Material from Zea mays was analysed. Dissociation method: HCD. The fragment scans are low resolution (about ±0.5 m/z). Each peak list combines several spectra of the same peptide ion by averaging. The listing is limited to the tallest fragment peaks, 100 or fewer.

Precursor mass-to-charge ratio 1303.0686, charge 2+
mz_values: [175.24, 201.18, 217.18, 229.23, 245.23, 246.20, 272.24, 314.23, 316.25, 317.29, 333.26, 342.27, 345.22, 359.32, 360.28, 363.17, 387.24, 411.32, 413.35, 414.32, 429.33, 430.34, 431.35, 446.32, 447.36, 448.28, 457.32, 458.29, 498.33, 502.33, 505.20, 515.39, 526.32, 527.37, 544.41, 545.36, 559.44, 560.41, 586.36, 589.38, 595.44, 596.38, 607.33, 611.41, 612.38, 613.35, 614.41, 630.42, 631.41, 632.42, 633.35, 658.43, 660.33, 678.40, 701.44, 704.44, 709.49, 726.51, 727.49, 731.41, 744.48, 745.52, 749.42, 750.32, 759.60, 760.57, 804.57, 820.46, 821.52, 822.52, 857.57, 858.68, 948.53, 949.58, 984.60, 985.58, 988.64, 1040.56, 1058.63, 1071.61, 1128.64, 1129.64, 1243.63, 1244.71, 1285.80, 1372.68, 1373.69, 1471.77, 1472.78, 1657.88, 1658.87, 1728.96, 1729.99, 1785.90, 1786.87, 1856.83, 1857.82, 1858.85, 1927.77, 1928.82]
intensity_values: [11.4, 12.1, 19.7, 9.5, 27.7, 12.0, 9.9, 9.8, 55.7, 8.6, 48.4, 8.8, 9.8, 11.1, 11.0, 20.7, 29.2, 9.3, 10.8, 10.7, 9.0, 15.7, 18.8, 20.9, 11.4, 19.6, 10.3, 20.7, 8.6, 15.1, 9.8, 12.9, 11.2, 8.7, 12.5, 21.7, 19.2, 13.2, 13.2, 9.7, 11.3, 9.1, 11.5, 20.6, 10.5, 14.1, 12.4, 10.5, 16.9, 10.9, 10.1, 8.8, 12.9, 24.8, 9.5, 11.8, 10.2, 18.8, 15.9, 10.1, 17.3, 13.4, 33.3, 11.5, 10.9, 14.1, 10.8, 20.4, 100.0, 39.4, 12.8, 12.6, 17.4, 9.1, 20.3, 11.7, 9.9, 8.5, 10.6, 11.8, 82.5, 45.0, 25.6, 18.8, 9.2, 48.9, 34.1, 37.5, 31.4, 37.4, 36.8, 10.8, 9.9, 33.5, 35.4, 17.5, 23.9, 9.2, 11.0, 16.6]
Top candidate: SC(+57.02)DPFAAAGAWVEDGSYPLYDSAR
Match confidence: 99%
Next best: none
Elemental formula: C115H161N29O39S; Calculated mass: 2604.1227 Da; Share of listed intensity explained: 60%; Backbone bonds with an ion: 19 of 23; Order not shown by the fragments: S1-D3, P4-F5, P18-L19
Peak labels: y1 +R at 175.24 | y2 +A at 246.20 | y3 +S at 333.26 | y4 +D at 448.28 | y5 +Y at 611.41 | y7 +PL at 821.52 | y8 +Y at 984.60 | y9 +S at 1071.61 | y10 +G at 1128.64 | y11 +D at 1243.63 | y12 +E at 1372.68 | y13 +V at 1471.77 | y14 +W at 1657.88 | y15 +A at 1728.96 | y16 +G at 1785.90 | y17 +A at 1856.83 | b3 +SC(+57.02)D at 363.17 | b5 +PF at 607.33 | b6 +A at 678.40 | b7 +A at 749.42 | b8 +A at 820.46 | b10 +GA at 948.53 | y2-NH3 at 229.23 | y3-NH3 at 316.25 | y4-H2O at 430.34 | b3-H2O at 345.22 | b5-H2O at 589.38 | b6-H2O at 660.33 | b7-H2O at 731.41 | y5 M+1 at 612.38 | b7 M+1 at 750.32 | y7 M+1 at 822.52 | b10 M+1 at 949.58 | y8 M+1 at 985.58 | y10 M+1 at 1129.64 | y11 M+1 at 1244.71 | y12 M+1 at 1373.69 | y13 M+1 at 1472.78 | y14 M+1 at 1658.87 | y15 M+1 at 1729.99 | y16 M+1 at 1786.87 | y17 M+1 at 1857.82